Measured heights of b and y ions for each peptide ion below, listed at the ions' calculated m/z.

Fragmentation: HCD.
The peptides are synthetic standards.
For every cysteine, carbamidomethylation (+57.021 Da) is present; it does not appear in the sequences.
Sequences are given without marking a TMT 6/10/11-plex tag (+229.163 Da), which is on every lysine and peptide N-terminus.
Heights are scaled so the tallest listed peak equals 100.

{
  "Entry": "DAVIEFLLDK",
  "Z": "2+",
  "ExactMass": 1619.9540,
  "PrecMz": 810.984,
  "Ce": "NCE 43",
  "mz_values": [1276.771, 1245.693, 1205.734, 1130.666, 1106.666, 1017.582, 993.582, 904.498, 864.539, 757.429, 717.471, 628.387, 604.387, 515.303, 491.303, 416.234, 376.276, 345.197],
  "intensity_values": [2, 5, 2, 2, 7, 10, 9, 28, 12, 56, 12, 40, 19, 100, 23, 96, 97, 74],
  "ann": ["y9", "b9", "y8", "b8", "y7", "b7", "y6", "b6", "y5", "b5", "y4", "b4", "y3", "b3", "y2", "b2", "y1", "b1"]
}

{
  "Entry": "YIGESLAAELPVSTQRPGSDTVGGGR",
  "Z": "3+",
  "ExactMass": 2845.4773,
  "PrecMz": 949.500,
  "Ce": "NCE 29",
  "mz_values": [1336.690, 1276.699, 1227.633, 1171.091, 1163.615, 1151.100, 1142.580, 1078.059, 1034.572, 978.001, 973.033, 963.535, 942.482, 902.433, 892.498, 842.442, 785.900, 779.414, 692.382, 687.840, 563.339, 546.299, 529.771, 506.318, 445.252, 393.234, 346.183, 175.119],
  "intensity_values": [12, 28, 52, 68, 64, 64, 12, 32, 36, 24, 24, 28, 20, 56, 24, 60, 24, 32, 32, 4, 12, 100, 4, 40, 4, 68, 8, 16],
  "ann": ["b25^2+", "b10", "y25^2+", "y24^2+", "b9", "b20^2+", "y23^2+", "y22^2+", "b8", "y20^2+", "b16^2+", "b7", "y19^2+", "y10", "b6", "y17^2+", "y16^2+", "b5", "b4", "y14^2+", "b3", "y6", "y11^2+", "b2", "y5", "b1", "y4", "y1"]
}

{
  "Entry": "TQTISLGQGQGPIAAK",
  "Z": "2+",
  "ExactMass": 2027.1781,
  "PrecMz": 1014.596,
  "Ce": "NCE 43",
  "mz_values": [1300.706, 1243.684, 1155.668, 1115.626, 1058.604, 970.588, 930.546, 913.567, 873.524, 785.508, 760.440, 728.487, 673.408, 631.434, 560.324, 518.350, 459.276, 447.313, 376.276, 331.218],
  "intensity_values": [2, 4, 4, 5, 6, 8, 13, 2, 11, 25, 56, 21, 59, 4, 100, 59, 76, 55, 78, 55],
  "ann": ["b11", "b10", "y10", "b9", "b8", "y8", "b7", "y7", "b6", "y6", "b5", "y5", "b4", "y4", "b3", "y3", "b2", "y2", "y1", "b1"]
}

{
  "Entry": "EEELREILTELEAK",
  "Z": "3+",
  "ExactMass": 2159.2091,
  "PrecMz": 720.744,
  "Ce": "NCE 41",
  "mz_values": [1713.911, 1471.784, 1032.614, 919.530, 901.509, 857.459, 836.988, 818.482, 792.938, 772.466, 736.396, 730.382, 689.440, 671.874, 621.351, 617.298, 576.355, 564.809, 508.267, 488.255, 460.269, 447.313, 443.745, 376.276, 359.213],
  "intensity_values": [10, 12, 14, 49, 35, 55, 10, 41, 14, 55, 92, 16, 67, 12, 14, 76, 69, 16, 47, 39, 12, 100, 16, 92, 16],
  "ann": ["b12", "b10", "y7", "y6", "y13^2+", "b12^2+", "y12^2+", "y5", "b11^2+", "y11^2+", "b10^2+", "b4", "y4", "b9^2+", "b8^2+", "b3", "y3", "b7^2+", "b6^2+", "b2", "y6^2+", "y2", "b5^2+", "y1", "b1"]
}

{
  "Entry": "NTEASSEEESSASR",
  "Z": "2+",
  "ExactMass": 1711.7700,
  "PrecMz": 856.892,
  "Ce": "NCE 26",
  "mz_values": [1538.666, 1380.596, 1369.571, 1293.564, 1268.524, 1206.532, 1139.481, 1077.490, 1068.444, 981.412, 948.447, 894.380, 819.405, 765.337, 645.341, 636.295, 574.303, 507.252, 445.261, 420.220, 344.213, 333.188, 175.119],
  "intensity_values": [33, 22, 67, 11, 33, 100, 89, 67, 44, 33, 67, 22, 22, 56, 67, 78, 78, 100, 33, 11, 67, 11, 56],
  "ann": ["b13", "b11", "y13", "b10", "y12", "b9", "y11", "b8", "y10", "y9", "b7", "y8", "b6", "y7", "b4", "y6", "b3", "y5", "b2", "y4", "b1", "y3", "y1"]
}

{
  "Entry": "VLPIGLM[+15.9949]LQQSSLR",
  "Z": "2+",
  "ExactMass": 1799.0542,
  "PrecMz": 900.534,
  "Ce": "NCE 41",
  "mz_values": [831.468, 822.565, 718.384, 709.481, 652.460, 590.326, 539.375, 462.267, 442.323, 375.235, 288.203, 175.119],
  "intensity_values": [10, 9, 6, 15, 8, 6, 4, 7, 100, 8, 7, 49],
  "ann": ["y7", "b6", "y6", "b5", "b4", "y5", "b3", "y4", "b2", "y3", "y2", "y1"]
}